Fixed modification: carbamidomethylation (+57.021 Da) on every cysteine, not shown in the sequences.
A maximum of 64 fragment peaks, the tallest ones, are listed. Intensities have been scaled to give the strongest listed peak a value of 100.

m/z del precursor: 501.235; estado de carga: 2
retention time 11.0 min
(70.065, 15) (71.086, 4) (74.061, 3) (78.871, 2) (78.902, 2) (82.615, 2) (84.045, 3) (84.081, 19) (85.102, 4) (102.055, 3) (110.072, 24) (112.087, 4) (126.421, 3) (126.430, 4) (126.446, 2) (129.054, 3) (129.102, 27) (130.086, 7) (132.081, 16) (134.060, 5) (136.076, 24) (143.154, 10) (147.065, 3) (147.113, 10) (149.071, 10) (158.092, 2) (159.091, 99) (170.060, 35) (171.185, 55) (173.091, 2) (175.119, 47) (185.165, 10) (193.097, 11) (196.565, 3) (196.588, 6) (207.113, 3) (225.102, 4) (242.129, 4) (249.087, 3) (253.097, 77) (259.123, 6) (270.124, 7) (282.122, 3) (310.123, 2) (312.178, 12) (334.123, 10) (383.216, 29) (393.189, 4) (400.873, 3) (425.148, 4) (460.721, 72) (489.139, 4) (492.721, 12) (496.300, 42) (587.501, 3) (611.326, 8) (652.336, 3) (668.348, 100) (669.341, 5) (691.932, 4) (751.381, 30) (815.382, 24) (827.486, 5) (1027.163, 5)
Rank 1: WM[Oxidation]GDIAHR - confident
Modifications: oxidation on M2
Elemental formula: C43H64N14O12S
Theoretical neutral mass: 1000.4549 Da
Cleavages seen: 7 of 7
Species: Sordaria macrospora
Neutral mass: 1000.455 Da
Cleavage: one end was not made by the enzyme
What each peak is:
(70.065, 15)[n/a] (71.086, 4)[n/a] (74.061, 3)[n/a] (78.871, 2)[n/a] (78.902, 2)[n/a] (82.615, 2)[n/a] (84.045, 3)[n/a] (84.081, 19)[n/a] (85.102, 4)[n/a] (102.055, 3)[n/a] (110.072, 24)[immonium H] (112.087, 4)[immonium R-NH3] (126.421, 3)[n/a] (126.430, 4)[n/a] (126.446, 2)[n/a] (129.054, 3)[n/a] (129.102, 27)[n/a] (130.086, 7)[n/a] (132.081, 16)[n/a] (134.060, 5)[n/a] (136.076, 24)[n/a] (143.154, 10)[n/a] (147.065, 3)[n/a] (147.113, 10)[n/a] (149.071, 10)[n/a] (158.092, 2)[y1-NH3] (159.091, 99)[immonium W] (170.060, 35)[n/a] (171.185, 55)[n/a] (173.091, 2)[n/a] (175.119, 47)[y1] (185.165, 10)[n/a] (193.097, 11)[n/a] (196.565, 3)[n/a] (196.588, 6)[n/a] (207.113, 3)[n/a] (225.102, 4)[n/a] (242.129, 4)[n/a] (249.087, 3)[n/a] (253.097, 77)[n/a] (259.123, 6)[n/a] (270.124, 7)[b2-CH4SO] (282.122, 3)[n/a] (310.123, 2)[n/a] (312.178, 12)[y2] (334.123, 10)[b2] (383.216, 29)[y3] (393.189, 4)[n/a] (400.873, 3)[n/a] (425.148, 4)[n/a] (460.721, 72)[n/a] (489.139, 4)[n/a] (492.721, 12)[p-NH3(2+)] (496.300, 42)[y4] (587.501, 3)[n/a] (611.326, 8)[y5] (652.336, 3)[n/a] (668.348, 100)[y6] (669.341, 5)[n/a] (691.932, 4)[n/a] (751.381, 30)[y7-CH4SO] (815.382, 24)[y7] (827.486, 5)[n/a] (1027.163, 5)[n/a]

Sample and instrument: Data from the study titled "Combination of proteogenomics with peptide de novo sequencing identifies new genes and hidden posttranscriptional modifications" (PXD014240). The sample comes from Sordaria macrospora. Recorded for this sample: strain: R19027 (wild type); genotype: wild type; genome: PRJNA391581; material: mycelium; time: 7 days; medium: BMM liquid medium; method: trypsin digestion, pH 8. Protein cleavage by trypsin.